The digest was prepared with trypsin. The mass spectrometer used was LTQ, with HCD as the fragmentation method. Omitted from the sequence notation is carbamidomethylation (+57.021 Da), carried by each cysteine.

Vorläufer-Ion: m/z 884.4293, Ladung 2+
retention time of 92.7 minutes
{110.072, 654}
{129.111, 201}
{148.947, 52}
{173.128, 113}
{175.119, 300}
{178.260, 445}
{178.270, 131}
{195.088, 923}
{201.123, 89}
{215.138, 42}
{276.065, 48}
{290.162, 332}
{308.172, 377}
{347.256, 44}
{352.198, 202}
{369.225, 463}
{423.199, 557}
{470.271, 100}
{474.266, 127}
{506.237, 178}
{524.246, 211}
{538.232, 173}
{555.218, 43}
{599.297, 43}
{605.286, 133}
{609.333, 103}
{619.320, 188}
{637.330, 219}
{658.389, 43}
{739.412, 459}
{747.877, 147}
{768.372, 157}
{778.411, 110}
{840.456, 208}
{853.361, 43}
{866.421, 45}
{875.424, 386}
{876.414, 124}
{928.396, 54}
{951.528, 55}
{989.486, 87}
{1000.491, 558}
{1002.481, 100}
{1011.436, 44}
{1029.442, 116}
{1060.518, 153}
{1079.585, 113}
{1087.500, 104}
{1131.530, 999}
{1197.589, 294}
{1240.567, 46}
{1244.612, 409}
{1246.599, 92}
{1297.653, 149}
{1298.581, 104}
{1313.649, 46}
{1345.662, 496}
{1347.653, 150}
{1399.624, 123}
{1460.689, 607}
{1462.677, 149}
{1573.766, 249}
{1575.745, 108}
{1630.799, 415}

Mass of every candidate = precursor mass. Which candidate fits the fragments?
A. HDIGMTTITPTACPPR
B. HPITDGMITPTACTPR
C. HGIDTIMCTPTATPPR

Best fit: C
b and y ions matched in the spectrum: 6 for A, 2 for B and 22 for C.

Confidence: almost certain, 99%
What each peak is: 175.119 y1 +R, 369.225 y3 +PP, 470.271 y4 +T, 739.412 y7 +PTA, 840.456 y8 +T, 1000.491 y9 +C, 1131.530 y10 +M, 1244.612 y11 +I, 1345.662 y12 +T, 1460.689 y13 +D, 1573.766 y14 +I, 1630.799 y15 +G, 195.088 b2 +HG, 308.172 b3 +I, 423.199 b4 +D, 524.246 b5 +T, 637.330 b6 +I, 768.372 b7 +M, 928.396 b8 +C, 1029.442 b9 +T, 1298.581 b12 +PTA, 1399.624 b13 +T, 352.198 y3-NH3, 290.162 b3-H2O, 506.237 b5-H2O, 619.320 b6-H2O, 1011.436 b9-H2O, 1575.745 b15-H2O, 609.333 a6, 875.424 precursor-H2O^2, 215.138 int. TI, 110.072 imm. H